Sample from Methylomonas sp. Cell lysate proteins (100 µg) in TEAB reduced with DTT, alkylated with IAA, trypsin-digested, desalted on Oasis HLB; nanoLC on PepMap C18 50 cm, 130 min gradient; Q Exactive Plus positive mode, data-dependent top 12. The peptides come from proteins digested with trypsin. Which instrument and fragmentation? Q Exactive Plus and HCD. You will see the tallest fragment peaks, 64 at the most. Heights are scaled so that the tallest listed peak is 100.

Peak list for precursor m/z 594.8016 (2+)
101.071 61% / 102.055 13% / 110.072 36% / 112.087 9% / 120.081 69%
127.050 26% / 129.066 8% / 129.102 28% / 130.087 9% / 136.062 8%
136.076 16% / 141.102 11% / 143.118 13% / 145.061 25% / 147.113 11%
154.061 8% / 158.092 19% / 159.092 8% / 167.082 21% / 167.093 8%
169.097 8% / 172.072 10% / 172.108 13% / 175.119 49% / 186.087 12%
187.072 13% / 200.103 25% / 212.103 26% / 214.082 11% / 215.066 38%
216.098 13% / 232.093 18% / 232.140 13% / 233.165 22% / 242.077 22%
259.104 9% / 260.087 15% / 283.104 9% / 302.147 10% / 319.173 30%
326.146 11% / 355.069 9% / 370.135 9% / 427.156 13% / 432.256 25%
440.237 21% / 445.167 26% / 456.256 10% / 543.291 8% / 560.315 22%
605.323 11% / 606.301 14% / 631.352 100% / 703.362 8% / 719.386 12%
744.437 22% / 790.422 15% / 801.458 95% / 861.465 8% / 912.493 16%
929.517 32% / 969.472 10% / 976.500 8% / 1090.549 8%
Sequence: [Carbamidomethyl]-DSQGIAQLGSR, probability 70%
Neutral mass: 1187.589 Da
Interpreted peaks: 631.352: y6; 801.458: y8; 101.071: imm. Q; 175.119: y1; 929.517: y9; 319.173: y3; 445.167: b4; 200.103: int(AQ); 432.256: y4; 145.061: a1; 242.077: b2-H2O; 744.437: y7; 560.315: y5; 158.092: y1-NH3; 232.093: a2; 912.493: y9-NH3; 260.087: b2; 216.098: int(SQ); 427.156: b4-H2O; 172.108: int(AQ-CO); 186.087: int(QG); 302.147: y3-NH3; 456.256: y9-H2O 2+; 370.135: b3-H2O; 112.087: imm. R-NH3; 543.291: y5-NH3